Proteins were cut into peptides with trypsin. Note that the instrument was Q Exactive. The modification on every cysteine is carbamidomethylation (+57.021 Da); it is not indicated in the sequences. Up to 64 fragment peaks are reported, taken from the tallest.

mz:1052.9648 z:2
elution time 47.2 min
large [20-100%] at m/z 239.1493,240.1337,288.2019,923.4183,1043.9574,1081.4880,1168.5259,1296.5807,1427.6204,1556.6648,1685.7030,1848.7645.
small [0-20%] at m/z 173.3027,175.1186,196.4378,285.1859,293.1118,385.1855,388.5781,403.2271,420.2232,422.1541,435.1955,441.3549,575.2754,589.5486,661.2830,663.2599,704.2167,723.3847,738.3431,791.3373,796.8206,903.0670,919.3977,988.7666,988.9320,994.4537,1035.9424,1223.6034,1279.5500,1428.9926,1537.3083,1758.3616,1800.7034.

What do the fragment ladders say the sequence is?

Precursor (2+) at m/z 1052.9648: neutral mass 2103.915 Da.

Series: y; read from: C-terminus; start: water plus a proton (19.018):
y1 175.1186: +156.1008 = R
y2 288.2019: +113.0833 = L/I
y3 403.2271: +115.0252 = D
y5 575.2754: +172.0483 = a gap that fits D + G (order open)
y6 738.3431: +163.0677 = Y
y8 923.4183: +185.0752 = a gap that fits A + N, or G + Q (order open)
y9 994.4537: +71.0354 = A
y10 1081.4880: +87.0343 = S
y11 1168.5259: +87.0379 = S
y12 1296.5807: +128.0548 = Q
y13 1427.6204: +131.0397 = M
y14 1556.6648: +129.0444 = E
y15 1685.7030: +129.0382 = E
y16 1848.7645: +163.0615 = Y
MH+ - last y ion: 256.16 = a gap that fits K + Q (order open)

These steps get as far as [256.16 Da]YEEMQSSA[185.0752 Da]Y[172.0483 Da]DLR, leaving the gaps open. L = Leu or Ile.

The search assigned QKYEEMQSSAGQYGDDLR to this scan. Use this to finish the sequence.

256.16: QK, 256.154 by calculation
185.0752: GQ, 185.080 by calculation
172.0483: GD, 172.048 by calculation
Its calculated mass is 2103.917 Da, and the precursor gives 2103.915.

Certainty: almost certain, 99%
Fragment assignments:
288.20 y2
1168.53 y11
239.15 b2-H2O
240.13 b2-NH3
1043.96 parent-H2O^2+
1296.58 y12
923.42 y8
1427.62 y13
1556.66 y14
1848.76 y16
1081.49 y10
1685.70 y15
994.45 y9
420.22 b3
1279.55 y12-NH3
422.15 internal YEE
575.28 y5
293.11 internal YE
791.34 b6-H2O
738.34 y6
1800.70 b16-NH3
988.93 y17^2+
175.12 y1
919.40 b7-H2O
661.28 b5-NH3
403.23 y3